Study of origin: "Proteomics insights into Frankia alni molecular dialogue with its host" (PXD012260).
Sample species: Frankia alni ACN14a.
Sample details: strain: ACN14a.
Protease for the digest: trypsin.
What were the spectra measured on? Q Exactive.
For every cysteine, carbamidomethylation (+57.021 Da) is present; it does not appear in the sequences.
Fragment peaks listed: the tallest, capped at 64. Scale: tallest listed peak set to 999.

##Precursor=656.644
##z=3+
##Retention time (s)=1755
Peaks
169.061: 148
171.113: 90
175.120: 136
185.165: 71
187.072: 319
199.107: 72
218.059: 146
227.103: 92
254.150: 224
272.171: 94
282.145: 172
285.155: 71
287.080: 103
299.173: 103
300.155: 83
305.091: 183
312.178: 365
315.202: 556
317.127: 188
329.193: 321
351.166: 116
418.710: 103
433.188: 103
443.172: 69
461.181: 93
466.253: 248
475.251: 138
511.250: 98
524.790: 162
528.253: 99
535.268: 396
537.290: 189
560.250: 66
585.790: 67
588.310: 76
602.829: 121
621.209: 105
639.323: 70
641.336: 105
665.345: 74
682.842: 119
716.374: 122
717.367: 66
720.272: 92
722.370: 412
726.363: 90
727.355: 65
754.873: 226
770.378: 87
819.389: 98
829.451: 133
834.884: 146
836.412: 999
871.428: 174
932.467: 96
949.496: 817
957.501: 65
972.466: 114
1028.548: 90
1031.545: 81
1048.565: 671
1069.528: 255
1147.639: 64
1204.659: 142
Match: EGICGSCGVVINGQAHGPR - 99%
Modifications: only the fixed ones
Monoisotopic mass: 1966.9102 Da
Backbone bonds with an ion: 17 of 18
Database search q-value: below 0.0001
Taxon: Frankia alni
Neutral mass: 1966.910 Da
Matched peaks:
b2-H2O: 169.061
int. GI: 171.113
y1: 175.120
b2: 187.072
int. CG: 218.059
y2: 272.171
b3-H2O: 282.145
int. CGS-H2O: 287.080
b3: 300.155
int. CGS: 305.091
int. CGV: 317.127
y3: 329.193
y8^2: 418.710
y4: 466.253
y9^2: 475.251
y10^2: 524.790
y5: 537.290
y12^2: 602.829
y6: 665.345
y13^2: 682.842
y7: 722.370
y14^2: 726.363
y15^2: 754.873
y8-NH3: 819.389
y16^2: 834.884
y8: 836.412
y9-NH3: 932.467
y9: 949.496
y10-NH3: 1031.545
y10: 1048.565
y11: 1147.639
y12: 1204.659
Probably mixed in: GVQAQIQGDQLR (2+, m/z 656.85): b3 285.155, y5 588.310, y6 716.374, y7 829.451, y9 1028.548